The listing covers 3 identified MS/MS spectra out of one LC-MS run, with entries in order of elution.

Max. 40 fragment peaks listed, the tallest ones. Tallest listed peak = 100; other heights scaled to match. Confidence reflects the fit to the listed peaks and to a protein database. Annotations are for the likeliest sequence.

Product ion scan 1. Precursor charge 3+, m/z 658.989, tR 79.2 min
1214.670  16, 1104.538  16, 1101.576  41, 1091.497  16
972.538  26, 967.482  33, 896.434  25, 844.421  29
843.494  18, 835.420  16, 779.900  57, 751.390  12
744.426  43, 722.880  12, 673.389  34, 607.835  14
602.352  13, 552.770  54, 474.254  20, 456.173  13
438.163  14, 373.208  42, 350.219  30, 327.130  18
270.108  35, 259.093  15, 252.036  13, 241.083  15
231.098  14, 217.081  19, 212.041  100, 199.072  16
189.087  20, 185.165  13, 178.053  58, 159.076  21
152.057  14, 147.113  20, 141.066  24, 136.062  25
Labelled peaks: 141.066 b2-H2O+ | 147.113 y1+ | 159.076 b2+ | 189.087 int. SE-CO | 199.072 int. SE-H2O | 217.081 int. SE | 231.098 int. TE | 241.083 int. EE-H2O | 259.093 int. EE | 270.108 b3-H2O+ | 373.208 y3+ | 456.173 b5-H2O+ | 474.254 y4+ | 602.352 y5+ | 607.835 y11++ | 673.389 y6+ | 722.880 y13++ | 744.426 y7+ | 751.390 y14++ | 779.900 y15++ | 835.420 y16-H2O++ | 843.494 y8+ | 844.421 y16++ | 972.538 y9+ | 1101.576 y10+ | 1214.670 y11+
Best hit: ASEEGGTEIEEVAAKTPEK
Estimated confidence: high
Other contenders: -
PTMs: none | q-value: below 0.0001 | Protein match: Succinate--CoA ligase [ADP-forming] subunit beta (sucC, P66871) | Residues: 125-143 | Taxon: Staphylococcus aureus | Order taken from the database: A1-S2, T7-E8, P17-E18

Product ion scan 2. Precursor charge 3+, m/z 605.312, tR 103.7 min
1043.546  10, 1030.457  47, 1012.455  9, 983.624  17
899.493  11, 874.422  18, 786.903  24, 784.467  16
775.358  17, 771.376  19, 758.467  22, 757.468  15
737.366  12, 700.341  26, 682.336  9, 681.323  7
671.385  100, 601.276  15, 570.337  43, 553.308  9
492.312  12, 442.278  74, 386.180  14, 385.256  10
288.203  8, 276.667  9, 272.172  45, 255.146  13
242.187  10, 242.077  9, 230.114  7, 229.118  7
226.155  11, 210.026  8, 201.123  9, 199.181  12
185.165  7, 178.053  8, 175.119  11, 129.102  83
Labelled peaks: 175.119 y1+ | 201.123 int. DI-CO | 229.118 int. DI | 230.114 int. TQ | 255.146 y2-NH3+ | 272.172 y2+ | 385.256 y3+ | 386.180 b3+ | 442.278 y4+ | 553.308 y5-NH3+ | 570.337 y5+ | 601.276 b6+ | 671.385 y6+ | 682.336 b7-H2O+ | 700.341 b7+ | 771.376 b8+ | 784.467 y7+ | 899.493 y8+ | 1012.455 b11-H2O+ | 1030.457 b11+ | 1043.546 y10+
Best hit: TFHTGGVAGSDITQGLPR
Estimated confidence: high
Other contenders: -
PTMs: none | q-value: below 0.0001 | Order taken from the database: T1-H3, T4-G6, G9-S10

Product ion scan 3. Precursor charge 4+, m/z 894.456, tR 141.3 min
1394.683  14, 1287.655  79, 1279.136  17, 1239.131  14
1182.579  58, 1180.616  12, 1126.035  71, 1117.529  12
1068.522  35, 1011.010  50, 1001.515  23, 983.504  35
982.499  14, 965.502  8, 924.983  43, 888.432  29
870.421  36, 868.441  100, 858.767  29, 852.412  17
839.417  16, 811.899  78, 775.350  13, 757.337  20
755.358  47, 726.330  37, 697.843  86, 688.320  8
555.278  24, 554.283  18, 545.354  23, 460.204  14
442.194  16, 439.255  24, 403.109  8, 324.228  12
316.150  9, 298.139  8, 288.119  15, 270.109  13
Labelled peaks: 270.109 b3-H2O+ | 288.119 b3+ | 298.139 int. IDS-H2O | 316.150 int. IDS | 324.228 int. LLP | 403.109 int. DDGD | 439.255 int. PLLD | 442.194 b5-H2O+ | 460.204 b5+ | 545.354 y4+ | 554.283 int. PLLDD | 555.278 b6-H2O+ | 688.320 b7+ | 697.843 y12++ | 755.358 y13++ | 757.337 b8-H2O+ | 775.350 b8+ | 811.899 y14++ | 858.767 y23+++ | 868.441 y15++ | 870.421 b9-H2O+ | 888.432 b9+ | 924.983 y16++ | 982.499 y17++ | 983.504 b10-H2O+ | 1001.515 b10+ | 1011.010 y18++ | 1068.522 y19++ | 1117.529 y20-NH3++ | 1126.035 y20++ | 1182.579 y21++ | 1239.131 y22++ | 1279.136 y23-NH3++ | 1287.655 y23++ | 1394.683 y12+
Best hit: ATDATIDSLLPLLDDGDILIDGGNTNYQDTIRR
Estimated confidence: high
Other contenders: -
PTMs: none | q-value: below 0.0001 | Protein match: 6-phosphogluconate dehydrogenase, decarboxylating (gnd, Q931R3) | Residues: 78-110 | Taxon: Staphylococcus aureus | Order taken from the database: A1-D3, A4-T5, I6-D7, G22-D29, T30-R33

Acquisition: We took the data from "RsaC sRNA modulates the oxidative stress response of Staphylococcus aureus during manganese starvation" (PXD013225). The sample material stems from Staphylococcus aureus. Conditions of this sample: material: cytoplasmic proteins; method: label-free nanoLC-MS/MS. Digestion: trypsin.